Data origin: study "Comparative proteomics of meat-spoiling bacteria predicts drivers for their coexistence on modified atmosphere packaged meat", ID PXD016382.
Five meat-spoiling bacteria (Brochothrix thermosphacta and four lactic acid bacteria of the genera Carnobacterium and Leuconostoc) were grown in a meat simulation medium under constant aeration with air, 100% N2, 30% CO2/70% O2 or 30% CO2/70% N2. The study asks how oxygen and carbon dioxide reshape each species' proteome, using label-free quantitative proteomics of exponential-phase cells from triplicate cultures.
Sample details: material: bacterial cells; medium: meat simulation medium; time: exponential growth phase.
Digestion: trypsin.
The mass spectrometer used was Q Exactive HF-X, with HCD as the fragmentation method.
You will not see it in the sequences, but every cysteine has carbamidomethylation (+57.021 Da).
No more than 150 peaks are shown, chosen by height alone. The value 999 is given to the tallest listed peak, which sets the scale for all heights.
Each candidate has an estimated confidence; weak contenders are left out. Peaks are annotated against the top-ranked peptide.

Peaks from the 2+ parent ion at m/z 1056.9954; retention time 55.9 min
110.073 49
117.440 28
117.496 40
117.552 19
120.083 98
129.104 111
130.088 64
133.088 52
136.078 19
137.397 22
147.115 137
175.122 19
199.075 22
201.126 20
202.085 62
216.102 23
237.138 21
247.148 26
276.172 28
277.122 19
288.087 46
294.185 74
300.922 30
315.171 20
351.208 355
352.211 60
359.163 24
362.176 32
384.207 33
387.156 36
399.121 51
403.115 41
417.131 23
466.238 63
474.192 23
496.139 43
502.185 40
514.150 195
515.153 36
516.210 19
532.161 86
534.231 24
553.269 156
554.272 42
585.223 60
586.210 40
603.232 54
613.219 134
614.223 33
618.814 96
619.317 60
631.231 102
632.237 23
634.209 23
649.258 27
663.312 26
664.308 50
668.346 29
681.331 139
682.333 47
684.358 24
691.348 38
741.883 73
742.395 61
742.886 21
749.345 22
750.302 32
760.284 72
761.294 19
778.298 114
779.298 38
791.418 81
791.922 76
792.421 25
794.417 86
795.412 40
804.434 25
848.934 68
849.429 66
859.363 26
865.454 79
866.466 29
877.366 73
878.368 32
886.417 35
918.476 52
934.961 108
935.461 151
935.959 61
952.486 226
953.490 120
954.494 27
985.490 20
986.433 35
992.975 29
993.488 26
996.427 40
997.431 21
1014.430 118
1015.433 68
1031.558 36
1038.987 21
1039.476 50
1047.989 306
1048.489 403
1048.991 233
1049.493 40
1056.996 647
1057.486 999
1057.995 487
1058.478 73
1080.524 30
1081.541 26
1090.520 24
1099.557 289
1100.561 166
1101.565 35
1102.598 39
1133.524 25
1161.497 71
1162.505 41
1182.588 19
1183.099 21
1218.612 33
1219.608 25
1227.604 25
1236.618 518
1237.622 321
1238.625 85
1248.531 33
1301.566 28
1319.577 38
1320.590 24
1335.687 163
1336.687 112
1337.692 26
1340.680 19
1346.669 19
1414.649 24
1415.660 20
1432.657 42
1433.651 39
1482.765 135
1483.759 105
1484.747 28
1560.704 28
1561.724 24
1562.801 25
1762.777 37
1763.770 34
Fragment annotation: y1 +K at 147.115; y2 +F at 294.185; y3 +G at 351.208; y4 +D at 466.238; y5 +S at 553.269; y6 +Q at 681.331; y7 +I at 794.417; y8 +A at 865.454; y9 +S at 952.486; y10 +F at 1099.557; y11 +H at 1236.618; y11(2+) at 618.814; y12 +V at 1335.687; y12(2+) at 668.346; y13 +F at 1482.765; y13(2+) at 741.883; y14(2+) +V at 791.418; y15(2+) +D at 848.934; y17(2+) +GD at 934.961; b4 at 417.131; b5 +D at 532.161; b6 +V at 631.231; b7 +F at 778.298; b8 +V at 877.366; b9 +H at 1014.430; b10 +F at 1161.497; b11 +S at 1248.531; b12 +A at 1319.577; b13 +I at 1432.657; b14 +Q at 1560.704; b16 +SD at 1762.777; y1-H2O at 129.104; y1-NH3 at 130.088; y2-H2O at 276.172; y6-H2O at 663.312; y6-NH3 at 664.308; y9-NH3 at 935.461; y10-H2O at 1081.541; y11-H2O at 1218.612; b4-H2O at 399.121; b5-H2O at 514.150; b6-H2O at 613.219; b7-H2O at 760.284; b8-H2O at 859.363; b9-H2O at 996.427; b12-H2O at 1301.566; b13-H2O at 1414.649; a6 at 603.232; a7 at 750.302; a9 at 986.433; parent-H2O(2+) at 1047.989; parent(2+) at 1056.996; internal QS at 216.102; internal VH at 237.138; internal VF at 247.148; internal DGD at 288.087; internal DVF at 362.176; internal FVH at 384.207; internal GDDV at 387.156; internal DGDD at 403.115; imm H at 110.073; imm F at 120.083; y3 13C at 352.211; b5-H2O 13C at 515.153; y5 13C at 554.272; b6-H2O 13C at 614.223; y11(2+) 13C at 619.317; b6 13C at 632.237; y6 13C at 682.333; b7-H2O 13C at 761.294; b7 13C at 779.298; y14(2+) 13C at 791.922; y14(2+) 13C2 at 792.421; y15(2+) 13C at 849.429; b8 13C at 878.368; y9 13C at 953.490; y9 13C2 at 954.494; b9-H2O 13C at 997.431; b9 13C at 1015.433; parent-H2O(2+) 13C at 1048.489; parent-H2O(2+) 13C2 at 1048.991; parent-H2O(2+) 13C3 at 1049.493; y10 13C at 1100.561; y10 13C2 at 1101.565; b10 13C at 1162.505; y11-H2O 13C at 1219.608; y11 13C at 1237.622; y11 13C2 at 1238.625; b12 13C at 1320.590; y12 13C at 1336.687; y12 13C2 at 1337.692; b13-H2O 13C at 1415.660; b13 13C at 1433.651; y13 13C at 1483.759; b16 13C at 1763.770
Proposed peptide: EDGDDVFVHFSAIQSDGFK (near certain, 99%)
Modified residues: none | Mass error: +15.4 ppm | Bond coverage: 16 of 18 | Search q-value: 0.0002 | Organism: Brochothrix thermosphacta | Neutral mass: 2111.976 Da | Residues whose order the peaks leave open: E1-D2, G3-D4